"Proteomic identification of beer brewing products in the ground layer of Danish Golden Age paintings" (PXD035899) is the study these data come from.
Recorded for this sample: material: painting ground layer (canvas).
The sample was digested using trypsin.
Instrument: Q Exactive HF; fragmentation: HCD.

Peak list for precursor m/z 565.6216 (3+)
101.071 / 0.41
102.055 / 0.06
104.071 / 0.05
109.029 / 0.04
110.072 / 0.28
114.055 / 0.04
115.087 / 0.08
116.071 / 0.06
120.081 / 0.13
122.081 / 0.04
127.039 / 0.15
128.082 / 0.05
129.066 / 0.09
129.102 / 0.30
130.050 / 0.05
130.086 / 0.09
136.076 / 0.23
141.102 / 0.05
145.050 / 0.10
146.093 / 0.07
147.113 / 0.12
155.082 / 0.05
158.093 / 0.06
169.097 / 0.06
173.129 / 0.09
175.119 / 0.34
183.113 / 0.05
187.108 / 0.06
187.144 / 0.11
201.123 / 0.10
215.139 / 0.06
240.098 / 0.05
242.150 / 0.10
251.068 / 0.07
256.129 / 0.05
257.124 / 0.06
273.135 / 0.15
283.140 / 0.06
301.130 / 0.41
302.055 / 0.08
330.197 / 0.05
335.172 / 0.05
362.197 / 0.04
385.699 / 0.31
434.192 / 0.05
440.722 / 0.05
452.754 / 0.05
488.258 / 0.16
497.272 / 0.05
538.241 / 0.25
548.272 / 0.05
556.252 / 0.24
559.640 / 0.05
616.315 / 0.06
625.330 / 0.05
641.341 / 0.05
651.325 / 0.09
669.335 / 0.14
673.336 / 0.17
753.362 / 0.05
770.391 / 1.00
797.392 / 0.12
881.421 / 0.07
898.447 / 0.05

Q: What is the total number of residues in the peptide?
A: 15 residues in total.

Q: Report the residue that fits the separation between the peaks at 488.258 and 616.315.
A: The spacing comes out at 128.057. That corresponds to glutamine (Q), residue mass 128.059.

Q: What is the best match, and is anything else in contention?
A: HYPASLQQPGQGQQR
Posterior probability: 99%
Other contenders: n/a

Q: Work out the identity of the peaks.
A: 175.119 y1, 488.258 y4, 616.315 y5, 673.336 y6, 770.391 y7, 385.699 y7 2+, 898.447 y8, 301.130 b2, 556.252 b5, 669.335 b6, 335.172 b6 2+, 797.392 b7, 158.093 y1-NH3, 753.362 y7-NH3, 881.421 y8-NH3, 538.241 b5-H2O, 651.325 b6-H2O, 273.135 a2, 641.341 a6, 141.102 int. PA-CO, 155.082 int. PG, 169.097 int. PA, 173.129 int. SL-CO, 183.113 int. SL-H2O, 201.123 int. SL, 242.150 int. LQ, 256.129 int. PAS, 257.124 int. QQ, 283.140 int. QPG, 497.272 int. PASLQ, 625.330 int. PASLQQ, 101.071 immonium Q, 110.072 immonium H, 136.076 immonium Y

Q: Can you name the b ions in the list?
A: b2, b5, b6 and b7.

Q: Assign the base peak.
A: The m/z 770.391 peak is y7, meaning the last 7 residues (PGQGQQR), charge 1+.

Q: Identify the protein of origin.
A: High molecular weight glutenin subunit 1By15 (Q4JHY1, Triticum aestivum), residues 402 to 416 (not unique: other genes encoding it, 2).

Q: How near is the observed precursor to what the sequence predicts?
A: With a calculated m/z of 565.6168, the error comes to +8.5 ppm.